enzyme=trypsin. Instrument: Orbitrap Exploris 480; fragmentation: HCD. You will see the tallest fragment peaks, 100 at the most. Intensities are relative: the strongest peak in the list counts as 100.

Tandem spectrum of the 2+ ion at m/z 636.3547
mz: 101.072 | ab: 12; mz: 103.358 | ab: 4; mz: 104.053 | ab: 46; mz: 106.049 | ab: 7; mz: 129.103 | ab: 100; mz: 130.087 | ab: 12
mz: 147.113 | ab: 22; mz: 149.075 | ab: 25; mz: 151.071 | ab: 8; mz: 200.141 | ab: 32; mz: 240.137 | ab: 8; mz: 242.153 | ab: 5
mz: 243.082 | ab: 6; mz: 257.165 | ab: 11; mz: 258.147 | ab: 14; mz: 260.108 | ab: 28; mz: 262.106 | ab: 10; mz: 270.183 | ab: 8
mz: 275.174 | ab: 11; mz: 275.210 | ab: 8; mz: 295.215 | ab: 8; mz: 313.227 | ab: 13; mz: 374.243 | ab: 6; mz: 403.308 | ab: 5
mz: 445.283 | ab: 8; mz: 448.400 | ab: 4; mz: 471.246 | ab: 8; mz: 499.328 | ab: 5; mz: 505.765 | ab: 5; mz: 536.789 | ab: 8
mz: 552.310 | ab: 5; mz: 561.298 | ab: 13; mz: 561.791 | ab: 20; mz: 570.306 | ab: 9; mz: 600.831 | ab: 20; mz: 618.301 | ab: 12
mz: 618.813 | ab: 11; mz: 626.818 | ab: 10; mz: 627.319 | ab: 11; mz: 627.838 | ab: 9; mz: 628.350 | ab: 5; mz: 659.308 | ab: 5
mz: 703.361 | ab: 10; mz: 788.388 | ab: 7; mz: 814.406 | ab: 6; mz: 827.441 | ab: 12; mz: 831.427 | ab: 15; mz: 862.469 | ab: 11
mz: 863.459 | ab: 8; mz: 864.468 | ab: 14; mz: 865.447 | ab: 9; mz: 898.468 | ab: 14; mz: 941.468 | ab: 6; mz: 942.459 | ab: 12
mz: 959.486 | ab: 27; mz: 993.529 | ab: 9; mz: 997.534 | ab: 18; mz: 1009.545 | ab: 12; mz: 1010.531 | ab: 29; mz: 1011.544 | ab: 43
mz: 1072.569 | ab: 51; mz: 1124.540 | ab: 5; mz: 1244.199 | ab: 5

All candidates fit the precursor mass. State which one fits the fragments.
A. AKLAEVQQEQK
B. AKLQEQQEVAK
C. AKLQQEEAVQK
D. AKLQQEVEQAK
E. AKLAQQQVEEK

The answer is C. Number of matched b and y ions: 9 for A, 8 for B, 15 for C, 9 for D and 7 for E.

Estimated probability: 99%
Assignments: 147.113 is y1, 275.174 is y2, 374.243 is y3, 445.283 is y4, 703.361 is y6, 831.427 is y7, 959.486 is y8, 1072.569 is y9, 536.789 is y9^2, 600.831 is y10^2, 200.141 is b2, 313.227 is b3, 827.441 is b7, 898.468 is b8, 997.534 is b9, 129.103 is y1-H2O, 130.087 is y1-NH3, 257.165 is y2-H2O, 258.147 is y2-NH3, 814.406 is y7-NH3, 941.468 is y8-H2O, 942.459 is y8-NH3, 471.246 is y8-H2O^2, 295.215 is b3-H2O, 552.310 is b5-NH3, 627.838 is precursor-NH3^2, 101.072 is imm(Q)